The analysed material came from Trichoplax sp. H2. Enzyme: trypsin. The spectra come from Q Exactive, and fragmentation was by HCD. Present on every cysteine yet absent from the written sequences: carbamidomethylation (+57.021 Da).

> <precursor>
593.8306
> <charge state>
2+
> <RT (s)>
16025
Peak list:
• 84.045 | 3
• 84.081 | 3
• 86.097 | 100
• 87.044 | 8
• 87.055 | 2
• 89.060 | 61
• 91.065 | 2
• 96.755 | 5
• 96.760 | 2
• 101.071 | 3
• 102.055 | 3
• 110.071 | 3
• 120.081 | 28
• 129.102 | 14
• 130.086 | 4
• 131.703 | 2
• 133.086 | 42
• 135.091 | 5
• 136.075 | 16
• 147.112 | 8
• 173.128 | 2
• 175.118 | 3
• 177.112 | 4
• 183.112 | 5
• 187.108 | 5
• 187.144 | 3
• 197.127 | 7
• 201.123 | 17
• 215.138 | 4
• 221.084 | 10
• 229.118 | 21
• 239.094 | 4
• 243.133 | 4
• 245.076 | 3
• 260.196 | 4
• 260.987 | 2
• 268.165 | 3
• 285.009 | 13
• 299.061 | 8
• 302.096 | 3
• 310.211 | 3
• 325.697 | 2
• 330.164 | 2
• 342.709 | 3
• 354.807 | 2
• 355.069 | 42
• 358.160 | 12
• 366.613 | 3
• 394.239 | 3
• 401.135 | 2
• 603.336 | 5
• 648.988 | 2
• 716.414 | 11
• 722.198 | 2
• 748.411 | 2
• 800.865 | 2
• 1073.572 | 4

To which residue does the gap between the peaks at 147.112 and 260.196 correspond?
Here the gap is 113.084, a match for leucine or isoleucine (L/I) with its residue mass of 113.084.

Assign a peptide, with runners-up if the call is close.
IDELLDEVLK
Assignment confidence: almost certain

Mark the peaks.
84.045 (E-H2O immonium); 84.081 (K-NH3 immonium); 86.097 (L/I immonium); 102.055 (E immonium); 129.102 (y1-H2O); 130.086 (y1-NH3); 147.112 (y1); 201.123 (a2); 229.118 (b2); 260.196 (y2); 330.164 (a3); 358.160 (b3); 603.336 (y5); 716.414 (y6); 1073.572 (y9)